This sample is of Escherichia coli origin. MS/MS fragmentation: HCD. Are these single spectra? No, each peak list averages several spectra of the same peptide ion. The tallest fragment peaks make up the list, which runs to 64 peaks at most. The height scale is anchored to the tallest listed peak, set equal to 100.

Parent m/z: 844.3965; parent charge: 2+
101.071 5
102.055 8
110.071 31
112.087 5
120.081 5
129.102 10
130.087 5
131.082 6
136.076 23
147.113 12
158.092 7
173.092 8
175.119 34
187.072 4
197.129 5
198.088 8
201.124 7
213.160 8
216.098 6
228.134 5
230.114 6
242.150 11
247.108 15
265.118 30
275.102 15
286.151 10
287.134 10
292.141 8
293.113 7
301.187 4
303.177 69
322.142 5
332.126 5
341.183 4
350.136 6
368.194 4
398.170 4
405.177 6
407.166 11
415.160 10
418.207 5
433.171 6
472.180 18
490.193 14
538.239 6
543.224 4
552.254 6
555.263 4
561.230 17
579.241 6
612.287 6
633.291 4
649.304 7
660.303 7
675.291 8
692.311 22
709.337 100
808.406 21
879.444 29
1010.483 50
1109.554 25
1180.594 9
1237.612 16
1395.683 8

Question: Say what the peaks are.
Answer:
- 175.119: y1 +R
- 303.177: y2 +Q
- 418.207: y3 +D
- 555.263: y4 +H
- 612.287: y5 +G
- 709.337: y6 +P
- 808.406: y7 +V
- 879.444: y8 +A
- 1010.483: y9 +M
- 1109.554: y10 +V
- 1180.594: y11 +A
- 1237.612: y12 +G
- 1395.683: y14 +GT
- 293.113: b2 +EY
- 350.136: b3 +G
- 579.241: b6 +TGA
- 158.092: y1-NH3
- 286.151: y2-NH3
- 538.239: y4-NH3
- 692.311: y6-NH3
- 275.102: b2-H2O
- 332.126: b3-H2O
- 433.171: b4-H2O
- 490.193: b5-H2O
- 561.230: b6-H2O
- 660.303: b7-H2O
- 102.055: a1
- 265.118: a2
- 322.142: a3
- 197.129: int(VP)
- 198.088: int(GTG-H2O)
- 216.098: int(GTG)
- 228.134: int(GAV)
- 230.114: int(TGA)
- 287.134: int(GTGA)
- 292.141: int(PGH)
- 407.166: int(PGHD)
- 101.071: immonium Q
- 110.071: immonium H
- 112.087: immonium R-NH3
- 136.076: immonium Y

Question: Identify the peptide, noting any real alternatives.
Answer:
1. EYGTGAVMAVPGHDQR	99%

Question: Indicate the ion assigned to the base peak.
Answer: m/z 709.337 is due to y6, that is, the last 6 residues (PGHDQR), charge 1+.

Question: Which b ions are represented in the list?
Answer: b2, b3 and b6.

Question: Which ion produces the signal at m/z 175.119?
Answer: Ion y1 is the peak at m/z 175.119: the last residue (R), charge 1+.

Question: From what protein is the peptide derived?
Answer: Leucine--tRNA ligase (leuS, P07813), residues 329 to 344.